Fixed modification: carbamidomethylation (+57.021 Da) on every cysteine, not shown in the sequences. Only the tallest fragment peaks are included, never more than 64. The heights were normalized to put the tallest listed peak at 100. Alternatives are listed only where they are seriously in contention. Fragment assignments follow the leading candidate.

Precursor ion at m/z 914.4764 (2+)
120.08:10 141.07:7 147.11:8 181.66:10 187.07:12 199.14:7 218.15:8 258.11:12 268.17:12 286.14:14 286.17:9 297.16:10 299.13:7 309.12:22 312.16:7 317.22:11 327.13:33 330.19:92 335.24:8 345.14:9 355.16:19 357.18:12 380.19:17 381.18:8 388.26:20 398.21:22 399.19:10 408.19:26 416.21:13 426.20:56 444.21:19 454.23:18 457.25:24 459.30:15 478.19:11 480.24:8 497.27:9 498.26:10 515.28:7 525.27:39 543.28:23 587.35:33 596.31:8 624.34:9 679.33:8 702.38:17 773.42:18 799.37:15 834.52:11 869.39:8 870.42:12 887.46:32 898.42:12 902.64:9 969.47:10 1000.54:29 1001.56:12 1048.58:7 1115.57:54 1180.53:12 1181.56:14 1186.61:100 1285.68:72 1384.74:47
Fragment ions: [(147.11, "y1"), (187.07, "b2"), (199.14, "internal VV"), (218.15, "y2"), (258.11, "b3"), (268.17, "internal SVV-H2O"), (286.14, "internal VAD"), (286.17, "internal SVV"), (317.22, "y3"), (327.13, "b4-H2O"), (345.14, "b4"), (388.26, "y4"), (416.21, "a5"), (426.20, "b5-H2O"), (444.21, "b5"), (459.30, "y5"), (515.28, "a6"), (525.27, "b6-H2O"), (543.28, "b6"), (587.35, "y7"), (624.34, "b7-H2O"), (702.38, "y8"), (773.42, "y9"), (887.46, "y10"), (1000.54, "y11"), (1115.57, "y12"), (1186.61, "y13"), (1285.68, "y14"), (1384.74, "y15")]
First choice: EGASVVVADINADGAAAVAK, probability 0.99
Molecular formula: C77H130N22O29; Calculated mass: 1826.9374 Da; Precursor mass error: +0.5 ppm; Explained intensity: 59%; Backbone bonds with an ion: 17 of 19; Source protein: Uncharacterized oxidoreductase Rv0769 (Rv0769, P9WGQ9); Organism: Mycobacterium tuberculosis; Observed mass: 1826.938 Da; Residues the ladder does not order: E1-G2, G14-A15

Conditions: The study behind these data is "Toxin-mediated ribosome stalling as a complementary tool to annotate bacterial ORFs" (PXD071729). This sample is of Mycobacterium tuberculosis H37Rv origin. The digesting enzyme was trypsin. Measured on Orbitrap Eclipse.